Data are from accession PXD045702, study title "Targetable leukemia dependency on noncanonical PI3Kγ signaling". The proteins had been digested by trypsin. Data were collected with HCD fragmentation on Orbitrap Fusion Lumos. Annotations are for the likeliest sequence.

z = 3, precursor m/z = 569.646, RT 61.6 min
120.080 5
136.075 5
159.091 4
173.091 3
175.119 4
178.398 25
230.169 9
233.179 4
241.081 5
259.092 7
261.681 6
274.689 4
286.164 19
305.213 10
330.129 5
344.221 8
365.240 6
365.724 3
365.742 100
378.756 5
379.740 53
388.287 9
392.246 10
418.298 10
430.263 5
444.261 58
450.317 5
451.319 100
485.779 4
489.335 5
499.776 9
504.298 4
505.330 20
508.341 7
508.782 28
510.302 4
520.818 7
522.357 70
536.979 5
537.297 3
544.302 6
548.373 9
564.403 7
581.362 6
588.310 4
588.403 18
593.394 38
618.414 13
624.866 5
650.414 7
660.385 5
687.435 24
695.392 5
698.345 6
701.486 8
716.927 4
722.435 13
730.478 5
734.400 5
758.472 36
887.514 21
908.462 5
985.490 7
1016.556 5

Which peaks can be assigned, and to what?
y1 +K(+304.21) 451.319
y2 +A 522.357
y2^2 261.681
y3 +A 593.394
y4 +E 722.435
b1 +(+304.21)-S 392.246
b2 +L 505.330
b3 +L 618.414
b6 +S(+79.97)AE 985.490
b4-H3PO4 687.435
b5-H3PO4 758.472
b6-H3PO4 887.514
b7-H3PO4 1016.556
internal EE-H2O 241.081
internal EE 259.092
internal AEE 330.129
intact tag 305.213

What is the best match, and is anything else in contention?
(+304.21)-SLLS(+79.97)AEEAAK(+304.21)
Reliability: near certain, 99%

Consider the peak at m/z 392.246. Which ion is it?
Peak at m/z 392.246, assigned b1: the first residue (S), charge 1+.

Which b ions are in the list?
b1, b2, b3 and b6.

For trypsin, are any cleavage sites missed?
No missed cleavages.